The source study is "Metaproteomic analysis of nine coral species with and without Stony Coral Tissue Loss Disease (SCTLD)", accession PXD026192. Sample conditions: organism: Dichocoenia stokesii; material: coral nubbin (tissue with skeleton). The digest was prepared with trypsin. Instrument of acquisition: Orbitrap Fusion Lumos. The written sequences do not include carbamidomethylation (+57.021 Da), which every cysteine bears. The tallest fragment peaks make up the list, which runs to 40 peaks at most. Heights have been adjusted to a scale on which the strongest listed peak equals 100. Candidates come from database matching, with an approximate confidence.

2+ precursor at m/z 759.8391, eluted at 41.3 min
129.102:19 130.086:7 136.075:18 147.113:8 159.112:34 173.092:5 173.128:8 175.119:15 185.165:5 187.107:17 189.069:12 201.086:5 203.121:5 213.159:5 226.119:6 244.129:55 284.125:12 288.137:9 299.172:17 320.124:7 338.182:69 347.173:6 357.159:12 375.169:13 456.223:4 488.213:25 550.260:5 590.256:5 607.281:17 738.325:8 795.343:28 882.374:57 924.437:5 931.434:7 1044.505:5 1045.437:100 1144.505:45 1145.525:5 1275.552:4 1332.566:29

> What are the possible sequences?
SVGMVYSGMGPDYR
Match confidence: firm

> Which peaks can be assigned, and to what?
{"136.075": "imm. Y", "159.112": "a2", "175.119": "y1", "187.107": "b2", "189.069": "internal GM", "226.119": "b3-H2O", "244.129": "b3", "288.137": "internal VGM", "338.182": "y2", "347.173": "a4", "357.159": "b4-H2O", "375.169": "b4", "456.223": "b5-H2O", "550.260": "y4", "590.256": "y5-NH3", "607.281": "y5", "738.325": "y6", "795.343": "y7", "882.374": "y8", "1045.437": "y9", "1144.505": "y10", "1275.552": "y11", "1332.566": "y12"}